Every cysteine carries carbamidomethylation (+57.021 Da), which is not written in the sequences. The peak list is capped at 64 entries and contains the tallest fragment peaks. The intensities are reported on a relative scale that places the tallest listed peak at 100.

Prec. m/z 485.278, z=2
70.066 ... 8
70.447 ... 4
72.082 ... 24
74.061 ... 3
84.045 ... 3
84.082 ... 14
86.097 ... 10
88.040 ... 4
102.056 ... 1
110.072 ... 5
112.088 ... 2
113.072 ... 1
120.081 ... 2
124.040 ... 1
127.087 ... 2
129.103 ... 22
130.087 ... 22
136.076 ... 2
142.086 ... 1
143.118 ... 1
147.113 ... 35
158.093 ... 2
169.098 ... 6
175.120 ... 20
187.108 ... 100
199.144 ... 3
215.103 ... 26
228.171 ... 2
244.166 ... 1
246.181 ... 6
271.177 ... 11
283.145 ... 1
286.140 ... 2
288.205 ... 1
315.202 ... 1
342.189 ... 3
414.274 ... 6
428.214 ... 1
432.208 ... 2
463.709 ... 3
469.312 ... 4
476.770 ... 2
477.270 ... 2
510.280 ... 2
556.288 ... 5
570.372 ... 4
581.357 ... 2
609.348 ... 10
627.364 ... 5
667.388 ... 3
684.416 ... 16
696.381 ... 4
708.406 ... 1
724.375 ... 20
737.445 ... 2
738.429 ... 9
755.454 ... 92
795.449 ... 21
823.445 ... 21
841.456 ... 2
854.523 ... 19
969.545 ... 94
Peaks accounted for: 147.113 = y1 +K; 246.181 = y2 +V; 414.274 = y4 +PA; 570.372 = y5 +R; 684.416 = y6 +N; 755.454 = y7 +A; 854.523 = y8 +V; 215.103 = b2 +DV; 286.140 = b3 +A; 556.288 = b5 +NR; 724.375 = b7 +PA; 823.445 = b8 +V; 129.103 = y1-H2O; 130.087 = y1-NH3; 228.171 = y2-H2O; 667.388 = y6-NH3; 738.429 = y7-NH3; 88.040 = a1; 187.108 = a2; 696.381 = a7; 795.449 = a8; 476.770 = precursor-NH3++; 969.545 = precursor; 169.098 = PA internal; 342.189 = ANR internal; 70.066 = immonium P; 72.082 = immonium V; 84.082 = immonium K-NH3; 112.088 = immonium R-NH3; 477.270 = precursor-NH3++ M+1
Top hit: DVANRPAVK (high)
PTMs: none; Molecular formula: C41H72N14O13; Calculated monoisotopic mass: 968.5403 Da; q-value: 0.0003; Order not shown by the fragments: P6-A7

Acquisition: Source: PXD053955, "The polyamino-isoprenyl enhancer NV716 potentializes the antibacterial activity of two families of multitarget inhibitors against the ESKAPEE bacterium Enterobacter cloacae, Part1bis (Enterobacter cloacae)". The sample was obtained from Enterobacter cloacae. For digestion, trypsin was used. Acquisition instrument: Q Exactive Plus. Note that fragments of known charge are reported as if singly charged.